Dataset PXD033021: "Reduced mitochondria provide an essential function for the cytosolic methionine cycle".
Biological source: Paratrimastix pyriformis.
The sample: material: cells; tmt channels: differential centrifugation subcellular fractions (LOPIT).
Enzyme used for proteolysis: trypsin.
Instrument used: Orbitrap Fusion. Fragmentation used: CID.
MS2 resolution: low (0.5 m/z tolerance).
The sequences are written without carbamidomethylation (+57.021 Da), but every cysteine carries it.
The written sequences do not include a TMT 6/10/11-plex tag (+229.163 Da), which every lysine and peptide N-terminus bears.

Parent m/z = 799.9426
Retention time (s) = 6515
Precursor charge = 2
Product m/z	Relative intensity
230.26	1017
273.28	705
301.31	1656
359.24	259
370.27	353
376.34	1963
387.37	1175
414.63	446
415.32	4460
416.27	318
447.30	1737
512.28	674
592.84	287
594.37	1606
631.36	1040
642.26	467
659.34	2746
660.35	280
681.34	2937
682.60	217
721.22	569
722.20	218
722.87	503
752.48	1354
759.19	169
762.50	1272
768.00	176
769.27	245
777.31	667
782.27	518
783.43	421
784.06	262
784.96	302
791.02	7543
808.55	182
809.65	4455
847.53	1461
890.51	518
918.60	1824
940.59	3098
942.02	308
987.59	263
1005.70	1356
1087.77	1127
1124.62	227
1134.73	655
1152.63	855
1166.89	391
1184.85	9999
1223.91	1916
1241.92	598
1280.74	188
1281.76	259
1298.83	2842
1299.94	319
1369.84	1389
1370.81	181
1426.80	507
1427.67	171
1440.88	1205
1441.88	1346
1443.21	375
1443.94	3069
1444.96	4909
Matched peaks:
| m/z | ion |
|---|---|
| 376.34 | y1 +K |
| 447.30 | y2 +A |
| 594.37 | y3 +F |
| 681.34 | y4 +S |
| 752.48 | y5 +A |
| 809.65 | y6 +G |
| 940.59 | y7 +M |
| 1087.77 | y8 +F |
| 1184.85 | y9 +P |
| 592.84 | y9^2 |
| 1298.83 | y10 +N |
| 301.31 | b1 +A |
| 415.32 | b2 +N |
| 512.28 | b3 +P |
| 659.34 | b4 +F |
| 847.53 | b6 +MG |
| 918.60 | b7 +A |
| 1005.70 | b8 +S |
| 1152.63 | b9 +F |
| 1223.91 | b10 +A |
| 359.24 | y1-NH3 |
| 1166.89 | y9-H2O |
| 1280.74 | y10-H2O |
| 1281.76 | y10-NH3 |
| 642.26 | b4-NH3 |
| 987.59 | b8-H2O |
| 1134.73 | b9-H2O |
| 273.28 | a1 |
| 387.37 | a2 |
| 631.36 | a4 |
| 762.50 | a5 |
| 890.51 | a7 |
| 1124.62 | a9 |
| 791.02 | precursor-H2O^2 |
| 416.27 | b2 isotope |
| 660.35 | b4 isotope |
| 1299.94 | y10 isotope |
Putative IDs:
#1 ANPFMGASFAK (confidence 0.99)
Formula: C68[13C]8H117N15[15N]2O18S | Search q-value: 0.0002 | Order not fixed by the main ion series: none